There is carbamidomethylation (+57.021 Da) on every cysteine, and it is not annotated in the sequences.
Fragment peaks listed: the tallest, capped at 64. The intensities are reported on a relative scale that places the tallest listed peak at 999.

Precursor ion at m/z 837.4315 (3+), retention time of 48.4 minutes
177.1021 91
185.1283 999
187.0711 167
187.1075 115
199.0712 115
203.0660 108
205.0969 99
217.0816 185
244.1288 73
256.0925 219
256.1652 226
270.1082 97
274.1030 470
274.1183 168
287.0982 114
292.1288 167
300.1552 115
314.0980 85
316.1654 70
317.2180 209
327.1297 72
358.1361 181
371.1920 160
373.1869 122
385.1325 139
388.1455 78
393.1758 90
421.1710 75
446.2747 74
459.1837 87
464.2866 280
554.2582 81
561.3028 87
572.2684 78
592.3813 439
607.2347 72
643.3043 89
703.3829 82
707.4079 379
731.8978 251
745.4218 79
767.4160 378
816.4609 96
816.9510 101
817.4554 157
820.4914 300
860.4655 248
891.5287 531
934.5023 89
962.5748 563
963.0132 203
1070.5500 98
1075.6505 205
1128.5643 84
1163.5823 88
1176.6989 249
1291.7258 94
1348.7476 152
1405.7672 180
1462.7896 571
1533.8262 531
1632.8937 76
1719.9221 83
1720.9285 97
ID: AIADSEGFSVAGGGDTLAAIDKFGIK
Assignment confidence: 0.99
Error: +1.0 ppm
Matched intensity: 84%
Cleavages seen: 19 of 25
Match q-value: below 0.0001
Protein: Phosphoglycerate kinase (pgk, B6EMW2)
Protein positions: 328-353
Organism: Aliivibrio salmonicida
Neutral mass: 2509.273 Da
Fragment ions: 317.22: y3+; 464.29: y4+; 592.38: y5+; 707.41: y6+; 820.49: y7+; 891.53: y8+; 962.57: y9+; 1075.65: y10+; 1176.70: y11+; 1291.73: y12+; 1348.75: y13+; 1405.77: y14+; 703.38: y14++; 1462.79: y15+; 731.90: y15++; 1533.83: y16+; 767.42: y16++; 1632.89: y17+; 816.95: y17++; 1719.92: y18+; 860.47: y18++; 1070.55: y22++; 1163.58: y24++; 185.13: b2+; 256.17: b3+; 371.19: b4+; 446.27: y4-H2O+; 177.10: int GF-CO; 187.07: int AD; 187.11: int SV; 199.07: int SE-H2O; 203.07: int DS; 205.10: int GF; 217.08: int SE; 244.13: int DK; 256.09: int ADS-H2O; 274.10: int ADS; 274.12: int GFS-H2O; 287.10: int GGGD; 292.13: int GFS; 300.16: int IAD; 421.17: int SEGF; 817.46: y17++ M+1; 1720.93: y18+ M+1

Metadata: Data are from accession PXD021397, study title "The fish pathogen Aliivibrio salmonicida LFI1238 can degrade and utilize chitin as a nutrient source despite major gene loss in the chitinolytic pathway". Sampled organism(s): Aliivibrio salmonicida LFI1238. Experimental condition: strain: LFI1238; medium: minimal medium with 1% beta-chitin as sole carbon source; time: mid-exponential phase. Enzymatic digestion was performed using trypsin. For these measurements the instrument was Q Exactive and fragmentation was done by HCD.